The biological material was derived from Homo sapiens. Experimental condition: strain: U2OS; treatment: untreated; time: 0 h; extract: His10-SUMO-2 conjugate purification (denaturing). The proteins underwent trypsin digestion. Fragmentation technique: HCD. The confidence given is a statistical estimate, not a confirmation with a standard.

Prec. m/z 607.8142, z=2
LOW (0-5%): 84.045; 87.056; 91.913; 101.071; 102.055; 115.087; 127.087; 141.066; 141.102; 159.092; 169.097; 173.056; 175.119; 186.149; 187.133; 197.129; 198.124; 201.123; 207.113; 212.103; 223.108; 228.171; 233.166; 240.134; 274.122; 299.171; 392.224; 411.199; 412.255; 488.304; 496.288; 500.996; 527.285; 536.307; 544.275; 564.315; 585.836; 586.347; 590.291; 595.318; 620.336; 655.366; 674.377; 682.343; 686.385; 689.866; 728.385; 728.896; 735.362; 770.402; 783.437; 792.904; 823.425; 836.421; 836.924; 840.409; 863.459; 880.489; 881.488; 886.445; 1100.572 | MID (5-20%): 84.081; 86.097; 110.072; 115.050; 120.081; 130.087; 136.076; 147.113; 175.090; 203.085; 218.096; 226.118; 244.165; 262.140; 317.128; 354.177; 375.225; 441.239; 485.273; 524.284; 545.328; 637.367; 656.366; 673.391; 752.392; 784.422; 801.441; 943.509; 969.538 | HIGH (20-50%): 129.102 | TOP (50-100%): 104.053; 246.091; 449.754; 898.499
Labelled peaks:
147.113,y1
262.140,y2
375.225,y3
488.304,y4
545.328,y5
673.391,y6
801.441,y7
898.499,y8
449.754,y8^2
969.538,y9
485.273,y9^2
1100.572,y10
115.050,b1
246.091,b2
317.128,b3
840.409,b8
129.102,y1-H2O
130.087,y1-NH3
656.366,y6-NH3
783.437,y7-H2O
784.422,y7-NH3
392.224,y7-H2O^2
880.489,y8-H2O
441.239,y8-NH3^2
87.056,a1
218.096,a2
141.102,int. AP-CO
169.097,int. AP
175.090,int. MA-CO
198.124,int. PQ-CO
203.085,int. MA
226.118,int. PQ
299.171,int. QGL
354.177,int. PQQ
411.199,int. PQQG
412.255,int. QGLL
524.284,int. PQQGL
637.367,int. PQQGLL
84.045,Q-NH3 immonium
84.081,K-NH3 immonium
86.097,L/I immonium
101.071,Q immonium
104.053,M immonium
Candidates, best first:
1. [+43.0058]-AMAPQQGLLDK - 99%
Mods: carbamylation on the N-terminus
Precursor error: +1.1 ppm
Share of listed intensity explained: 78%
Bonds covered: 10 of 10
Protein: Zinc finger MYM-type protein 4 (ZMYM4, Q5VZL5)
Taxon: Homo sapiens
Neutral mass: 1213.614 Da
Stretches of unproven order: none